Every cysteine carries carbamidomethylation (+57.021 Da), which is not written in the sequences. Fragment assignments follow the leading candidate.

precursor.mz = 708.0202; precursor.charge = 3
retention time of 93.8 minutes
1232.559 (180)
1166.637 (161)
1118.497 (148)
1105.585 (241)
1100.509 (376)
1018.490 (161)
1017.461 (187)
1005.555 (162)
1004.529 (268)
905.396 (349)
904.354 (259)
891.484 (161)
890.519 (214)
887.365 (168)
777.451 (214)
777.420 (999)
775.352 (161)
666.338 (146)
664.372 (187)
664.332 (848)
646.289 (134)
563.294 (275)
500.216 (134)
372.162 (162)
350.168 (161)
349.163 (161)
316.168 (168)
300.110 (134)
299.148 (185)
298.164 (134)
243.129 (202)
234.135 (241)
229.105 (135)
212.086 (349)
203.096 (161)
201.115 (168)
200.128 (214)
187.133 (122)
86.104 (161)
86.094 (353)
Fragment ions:
234.135	y(2)
349.163	y(3)
563.294	y(5)
664.332	y(6)
777.420	y(7)
890.519	y(8)
1004.529	y(9)
1105.585	y(10)
646.289	b(6)
775.352	b(7)
904.354	b(8)
1017.461	b(9)
1118.497	b(10)
1232.559	b(11)
300.110	b(3)-H2O
887.365	b(8)-NH3
1100.509	b(10)-H2O
203.096	int. TT
243.129	int. LE
86.094	imm L/I
Candidates, best first:
- N(deam)TTQSLEEITNIITTIDSK (90%)
- NTTQ(deam)SLEEITNIITTIDSK (10%)
Positional isomers that this scan does not fully resolve.
Modifications: deamidation on N1 | Formula: C89H152N22O37 | Theoretical neutral mass: 2121.0689 Da | Precursor mass error: -14.2 ppm | Share of listed intensity explained: 61% | Bond coverage: 11 of 18

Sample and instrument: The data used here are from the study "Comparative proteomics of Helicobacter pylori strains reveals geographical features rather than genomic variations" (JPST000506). The sample: organism: Helicobacter pylori. Digestion: trypsin.